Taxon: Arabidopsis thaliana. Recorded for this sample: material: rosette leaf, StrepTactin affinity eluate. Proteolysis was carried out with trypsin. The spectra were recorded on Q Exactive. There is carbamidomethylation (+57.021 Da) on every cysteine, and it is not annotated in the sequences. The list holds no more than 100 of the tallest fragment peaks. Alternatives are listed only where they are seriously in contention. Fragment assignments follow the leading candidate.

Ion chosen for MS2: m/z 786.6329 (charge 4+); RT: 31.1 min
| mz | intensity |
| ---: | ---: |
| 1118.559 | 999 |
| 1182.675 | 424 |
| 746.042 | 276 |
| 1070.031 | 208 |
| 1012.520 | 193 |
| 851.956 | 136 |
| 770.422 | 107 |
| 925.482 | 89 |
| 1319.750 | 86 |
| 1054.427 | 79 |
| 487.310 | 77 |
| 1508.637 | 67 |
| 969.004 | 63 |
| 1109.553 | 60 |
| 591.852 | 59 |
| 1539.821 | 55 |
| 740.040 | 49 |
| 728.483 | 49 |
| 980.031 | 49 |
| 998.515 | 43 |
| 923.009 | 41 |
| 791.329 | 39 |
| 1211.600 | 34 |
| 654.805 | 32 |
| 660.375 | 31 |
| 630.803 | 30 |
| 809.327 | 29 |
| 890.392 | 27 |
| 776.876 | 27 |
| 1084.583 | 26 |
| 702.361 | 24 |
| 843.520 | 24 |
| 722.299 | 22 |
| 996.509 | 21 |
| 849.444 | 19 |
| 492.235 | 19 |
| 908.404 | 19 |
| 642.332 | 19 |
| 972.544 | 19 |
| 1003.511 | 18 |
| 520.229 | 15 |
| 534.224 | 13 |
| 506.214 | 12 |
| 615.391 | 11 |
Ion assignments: 534.224 internal PDSSF, 591.852 y10(2+), 615.391 y5, 660.375 y11(2+), 722.299 b7, 728.483 y6, 746.042 y19(3+), 770.422 y13(2+), 791.329 b8-H2O, 809.327 b8, 843.520 y7, 851.956 y14(2+), 890.392 b9-H2O, 908.404 b9, 925.482 y15(2+), 969.004 y16(2+), 972.544 y8, 1003.511 y17-H2O(2+), 1012.520 y17(2+), 1070.031 y18(2+), 1109.553 y19-H2O(2+), 1118.559 y19(2+), 1182.675 y10, 1211.600 y21(2+), 1319.750 y11, 1539.821 y13
Interpretation: VAADYSDSVPDSSFYGYHPLEDLKPSKR
Certainty: confident, 99%
Could also be: n/a
Calculated monoisotopic mass: 3142.4884 Da; Matched intensity: 83%; Observed mass: 3142.502 Da; Termini: one end was not made by the enzyme